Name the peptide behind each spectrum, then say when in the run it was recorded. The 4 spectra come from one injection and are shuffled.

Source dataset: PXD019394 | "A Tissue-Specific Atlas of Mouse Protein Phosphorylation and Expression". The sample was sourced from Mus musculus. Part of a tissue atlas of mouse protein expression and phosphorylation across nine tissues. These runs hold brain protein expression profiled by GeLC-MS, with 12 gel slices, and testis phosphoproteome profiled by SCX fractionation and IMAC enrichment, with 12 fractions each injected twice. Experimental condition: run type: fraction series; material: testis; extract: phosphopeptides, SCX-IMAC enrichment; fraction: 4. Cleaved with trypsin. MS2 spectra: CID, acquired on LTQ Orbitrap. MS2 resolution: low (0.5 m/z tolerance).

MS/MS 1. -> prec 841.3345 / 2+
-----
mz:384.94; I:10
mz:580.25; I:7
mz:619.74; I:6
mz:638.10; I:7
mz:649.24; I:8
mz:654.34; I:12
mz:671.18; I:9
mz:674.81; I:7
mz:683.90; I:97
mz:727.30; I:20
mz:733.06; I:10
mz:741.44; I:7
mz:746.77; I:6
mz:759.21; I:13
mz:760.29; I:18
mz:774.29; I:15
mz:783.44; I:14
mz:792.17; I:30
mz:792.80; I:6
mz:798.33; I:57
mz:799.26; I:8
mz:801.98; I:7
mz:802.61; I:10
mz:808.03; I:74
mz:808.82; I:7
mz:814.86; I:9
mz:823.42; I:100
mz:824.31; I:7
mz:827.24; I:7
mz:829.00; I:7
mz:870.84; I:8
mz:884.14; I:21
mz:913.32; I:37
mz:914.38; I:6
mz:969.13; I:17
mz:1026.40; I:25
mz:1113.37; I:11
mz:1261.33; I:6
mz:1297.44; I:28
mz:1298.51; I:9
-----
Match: GC(+57.02)S(+79.97)PSSLDGSSSFWK
Match probability: 0.98
Could also be: none
Fragment assignments:
  384.94 b3
  638.10 b6-H2O
  649.24 y12++
  654.34 y5
  671.18 b7-H3PO4
  683.90 y13-H3PO4++
  733.06 y13++
  741.44 y6
  792.17 precursor-H3PO4++
  798.33 y7
  799.26 y7 isotope
  884.14 b8
  913.32 y8
  914.38 y8 isotope
  1026.40 y9
  1113.37 y10
  1297.44 y12
  1298.51 y12 isotope
RT: 46.8 min

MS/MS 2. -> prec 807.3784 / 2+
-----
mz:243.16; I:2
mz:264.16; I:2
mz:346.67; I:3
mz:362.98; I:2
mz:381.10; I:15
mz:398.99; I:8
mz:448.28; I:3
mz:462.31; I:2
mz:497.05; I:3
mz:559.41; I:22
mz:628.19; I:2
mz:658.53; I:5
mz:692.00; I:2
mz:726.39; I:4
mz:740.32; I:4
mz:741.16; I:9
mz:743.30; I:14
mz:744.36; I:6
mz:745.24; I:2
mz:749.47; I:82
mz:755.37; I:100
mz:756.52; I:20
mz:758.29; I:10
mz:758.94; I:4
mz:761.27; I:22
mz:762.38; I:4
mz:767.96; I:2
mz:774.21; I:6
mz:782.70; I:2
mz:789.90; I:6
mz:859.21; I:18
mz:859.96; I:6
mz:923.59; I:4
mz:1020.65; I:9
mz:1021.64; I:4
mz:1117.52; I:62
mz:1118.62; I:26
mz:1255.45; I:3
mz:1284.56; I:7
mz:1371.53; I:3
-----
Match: NQSS(+79.97)PPPAPPLC(+57.02)LR
Match probability: 0.95
Could also be: NQS(+79.97)SPPPAPPLC(+57.02)LR (0.05)
Fragment assignments, taking the likeliest candidate:
  243.16 b2
  398.99 b4-H3PO4
  448.28 y3
  462.31 y8++
  497.05 b4
  559.41 y10++
  658.53 y5
  741.16 y13-H2O++
  755.37 y6
  756.52 y6 isotope
  758.29 precursor-H3PO4++
  761.27 b8-H3PO4
  762.38 b8-H3PO4 isotope
  859.21 b8
  923.59 y8
  1020.65 y9
  1021.64 y9 isotope
  1117.52 y10
  1118.62 y10 isotope
  1284.56 y11
  1371.53 y12
RT: 42.7 min

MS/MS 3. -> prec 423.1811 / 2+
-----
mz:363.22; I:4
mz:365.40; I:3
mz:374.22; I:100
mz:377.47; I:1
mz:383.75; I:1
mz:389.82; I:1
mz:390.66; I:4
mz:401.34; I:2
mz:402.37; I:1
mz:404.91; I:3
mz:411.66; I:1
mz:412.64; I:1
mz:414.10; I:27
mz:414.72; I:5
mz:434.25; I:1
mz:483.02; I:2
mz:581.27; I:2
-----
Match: S(+79.97)PFASTR
Match probability: 0.90
Could also be: none
Fragment assignments:
  363.22 y3
  374.22 precursor-H3PO4++
  414.10 precursor-H2O++
RT: 27.0 min

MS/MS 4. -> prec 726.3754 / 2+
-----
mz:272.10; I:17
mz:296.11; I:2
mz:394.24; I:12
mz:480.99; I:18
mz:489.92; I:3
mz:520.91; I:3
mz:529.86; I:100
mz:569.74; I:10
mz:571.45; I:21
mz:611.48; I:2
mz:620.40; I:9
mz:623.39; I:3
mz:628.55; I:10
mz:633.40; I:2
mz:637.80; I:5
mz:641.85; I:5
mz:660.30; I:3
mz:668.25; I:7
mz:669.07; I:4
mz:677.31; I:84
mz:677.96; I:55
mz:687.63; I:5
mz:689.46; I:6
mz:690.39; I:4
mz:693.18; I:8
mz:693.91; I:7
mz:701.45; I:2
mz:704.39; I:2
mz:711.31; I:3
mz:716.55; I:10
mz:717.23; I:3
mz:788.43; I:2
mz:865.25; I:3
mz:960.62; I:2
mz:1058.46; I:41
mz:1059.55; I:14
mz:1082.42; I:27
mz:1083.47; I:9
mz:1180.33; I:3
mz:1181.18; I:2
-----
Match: VLT(+79.97)PPKLGLT(+79.97)PR
Match probability: 0.99
Could also be: none
Fragment assignments:
  272.10 y2
  296.11 b3-H3PO4
  394.24 b3
  480.99 y9-H3PO4++
  529.86 y9++
  571.45 y10-H3PO4++
  620.40 y10++
  623.39 y5
  677.31 precursor-H3PO4++
  716.55 b6
  788.43 b8-H3PO4
  960.62 y9-H3PO4
  1058.46 y9
  1059.55 y9 isotope
  1082.42 b10-H3PO4
  1083.47 b10-H3PO4 isotope
RT: 48.4 min